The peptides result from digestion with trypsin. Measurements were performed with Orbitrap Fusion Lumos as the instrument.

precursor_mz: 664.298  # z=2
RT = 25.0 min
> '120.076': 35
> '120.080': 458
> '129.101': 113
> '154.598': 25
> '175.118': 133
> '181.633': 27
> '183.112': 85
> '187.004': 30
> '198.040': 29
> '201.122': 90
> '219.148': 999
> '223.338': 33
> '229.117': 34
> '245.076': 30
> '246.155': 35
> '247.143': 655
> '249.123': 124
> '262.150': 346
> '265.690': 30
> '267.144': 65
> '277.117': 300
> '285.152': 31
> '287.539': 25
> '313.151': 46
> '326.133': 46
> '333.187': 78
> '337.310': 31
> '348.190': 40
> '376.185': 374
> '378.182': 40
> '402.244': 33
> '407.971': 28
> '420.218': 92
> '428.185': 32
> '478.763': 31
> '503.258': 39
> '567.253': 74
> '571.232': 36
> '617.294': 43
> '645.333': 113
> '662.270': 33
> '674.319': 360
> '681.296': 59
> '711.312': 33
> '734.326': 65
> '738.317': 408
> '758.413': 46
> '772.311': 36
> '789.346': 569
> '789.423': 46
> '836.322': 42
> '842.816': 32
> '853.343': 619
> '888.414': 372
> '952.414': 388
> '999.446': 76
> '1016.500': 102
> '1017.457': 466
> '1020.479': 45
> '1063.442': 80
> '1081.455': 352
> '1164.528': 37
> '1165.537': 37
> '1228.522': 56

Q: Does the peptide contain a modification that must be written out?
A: Yes, report deamidation on N5 and oxidation on M8.

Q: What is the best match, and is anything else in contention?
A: VFEVN[Deamidated]GNM[Oxidation]SSAR
P(correct): 99%
Alternative assignments: none in contention

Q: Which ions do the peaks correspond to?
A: a2 at 219.148; b2 at 247.143; y8 at 853.343; y8-CH4SO at 789.346; y10-CH4SO at 1017.457; immonium F at 120.080; y7 at 738.317; y9 at 952.414; b3 at 376.185; y9-CH4SO at 888.414; y7-CH4SO at 674.319; y10 at 1081.455; int. FE at 277.117; y1 at 175.118; int. FE-CO at 249.123; y4 at 420.218; int. EV-CO at 201.122; y10-H2O at 1063.442; y3 at 333.187; y5 at 567.253; y6 at 681.296; y11 at 1228.522; y6-CH4SO at 617.294; y8-NH3 at 836.322; a3 at 348.190; y5-CH4SO at 503.258; y11-CH4SO at 1164.528; y11-CH4SO+i at 1165.537; y2 at 246.155; int. EV at 229.117

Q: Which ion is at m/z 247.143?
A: The peak at m/z 247.143 is assigned to b2, which represents the first 2 residues (VF), charge 1+.

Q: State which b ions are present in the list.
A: b2 and b3.